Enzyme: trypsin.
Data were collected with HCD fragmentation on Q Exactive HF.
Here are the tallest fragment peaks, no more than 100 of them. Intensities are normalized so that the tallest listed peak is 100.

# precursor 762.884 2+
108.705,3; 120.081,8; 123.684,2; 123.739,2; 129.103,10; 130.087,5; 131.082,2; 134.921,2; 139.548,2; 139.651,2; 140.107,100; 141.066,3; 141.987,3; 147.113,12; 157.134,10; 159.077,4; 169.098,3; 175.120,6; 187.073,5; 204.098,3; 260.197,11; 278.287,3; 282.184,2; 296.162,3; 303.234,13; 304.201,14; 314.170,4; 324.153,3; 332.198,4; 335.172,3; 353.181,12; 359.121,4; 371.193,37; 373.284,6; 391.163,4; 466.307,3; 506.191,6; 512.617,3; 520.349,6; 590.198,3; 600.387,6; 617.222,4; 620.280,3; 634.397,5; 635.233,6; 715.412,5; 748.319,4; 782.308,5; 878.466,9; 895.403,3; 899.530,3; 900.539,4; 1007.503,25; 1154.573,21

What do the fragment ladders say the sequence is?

From precursor m/z 762.884 and charge 2+, the neutral mass comes to 1523.753 Da.

With water plus a proton (19.018) as the starting point, the y ladder from the C-terminus reads:
y1 147.113: +128.095 = K
y2 260.197: +113.084 = L/I
y3 373.284: +113.087 = L/I
y4 520.349: +147.065 = F
y5 634.397: +114.048 = N
y7 878.466: +244.069 = a gap consistent with D + E, or M(+15.99) + P
y8 1007.503: +129.037 = E
y9 1154.573: +147.070 = F
How far from the last y ion to MH+? 370.19 = an open gap

Stepping through the b ions from the N-terminus, beginning from a proton (1.007):
b(n) 187.073: +186.066 = a gap consistent with W, or A + D, or E + G
b(n) 371.193: +184.120 = a gap consistent with A + L/I

Reading, N- to C-terminus: [186.066 Da][184.120 Da]FE[244.069 Da]NFLLK (unresolved stretches are given as masses). L is written for L/I.

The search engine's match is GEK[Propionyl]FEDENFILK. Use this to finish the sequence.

186.066 Da is GE, whose residues add up to 186.064.
184.120 Da is K[Propionyl], whose residues add up to 184.121.
244.069 Da is DE, whose residues add up to 244.070.
Calculated mass 1523.751 Da; observed 1523.753 Da.

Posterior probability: 0.90
Peak assignments: 120.081 -> imm. F, 129.103 -> y1-H2O, 130.087 -> y1-NH3, 147.113 -> y1, 159.077 -> a2, 187.073 -> b2, 260.197 -> y2, 353.181 -> b3-H2O, 359.121 -> int. DEN, 371.193 -> b3, 373.284 -> y3, 391.163 -> int. ENF, 506.191 -> int. DENF, 520.349 -> y4, 634.397 -> y5, 878.466 -> y7, 1007.503 -> y8, 1154.573 -> y9